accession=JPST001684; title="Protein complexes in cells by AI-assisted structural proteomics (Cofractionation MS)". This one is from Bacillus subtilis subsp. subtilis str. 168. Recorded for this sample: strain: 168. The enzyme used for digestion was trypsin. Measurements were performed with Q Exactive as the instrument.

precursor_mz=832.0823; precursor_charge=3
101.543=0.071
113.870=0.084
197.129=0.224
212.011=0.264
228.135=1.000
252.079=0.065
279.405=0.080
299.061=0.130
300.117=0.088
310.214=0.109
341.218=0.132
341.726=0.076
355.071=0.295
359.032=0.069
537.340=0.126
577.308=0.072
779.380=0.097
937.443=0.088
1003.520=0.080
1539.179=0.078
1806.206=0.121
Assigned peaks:
y5: 577.31
y7 +MA: 779.38
y9 +SA: 937.44
b2 +LN: 228.14
b3 +I: 341.22
b5 +PV: 537.34
int PV: 197.13
int IPV: 310.21
Peptide call: LNIPVISAGM[Oxidation]DTVTESAMAIAM[Oxidation]AR [80%]; else LNIPVISAGM[Oxidation]DTVTESAM[Oxidation]AIAMAR [5%]; else another sequence or form [15%]
Source protein: Inosine-5'-monophosphate dehydrogenase (guaB, P21879)
Taxon: Bacillus subtilis